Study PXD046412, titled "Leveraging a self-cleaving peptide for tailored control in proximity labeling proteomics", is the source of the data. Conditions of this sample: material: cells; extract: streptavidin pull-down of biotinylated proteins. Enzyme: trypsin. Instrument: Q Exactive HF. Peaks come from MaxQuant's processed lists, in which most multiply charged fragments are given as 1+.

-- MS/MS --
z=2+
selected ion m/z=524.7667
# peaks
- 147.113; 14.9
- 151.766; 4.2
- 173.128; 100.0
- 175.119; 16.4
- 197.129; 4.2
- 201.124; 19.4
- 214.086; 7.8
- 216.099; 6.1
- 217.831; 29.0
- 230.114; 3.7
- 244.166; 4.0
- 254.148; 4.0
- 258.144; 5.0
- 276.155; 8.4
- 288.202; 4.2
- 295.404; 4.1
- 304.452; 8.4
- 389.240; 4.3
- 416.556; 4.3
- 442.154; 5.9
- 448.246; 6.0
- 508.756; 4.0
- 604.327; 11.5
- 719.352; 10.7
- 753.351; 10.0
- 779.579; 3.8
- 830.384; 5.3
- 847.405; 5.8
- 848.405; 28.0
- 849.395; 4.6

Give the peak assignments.
* 147.113 = y(1)
* 173.128 = a(2)
* 201.124 = b(2)
* 216.099 = int SQ
* 258.144 = y(2)-H2O
* 276.155 = y(2)
* 389.240 = y(3)
* 604.327 = y(5)
* 719.352 = y(6)
* 830.384 = y(7)-H2O
* 848.405 = y(7)

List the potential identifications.
SLEDSQIEK
How sure: fairly confident
Could also be: -

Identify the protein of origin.
Cytochrome b-c1 complex subunit 1, mitochondrial (UQCRC1, P31930), residues 155 to 163.

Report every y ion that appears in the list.
y1, y2, y3, y5, y6 and y7.

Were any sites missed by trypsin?
The peptide contains none.

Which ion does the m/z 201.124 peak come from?
The signal at m/z 201.124 is annotated b(2): the first 2 residues (SL), charge 1+.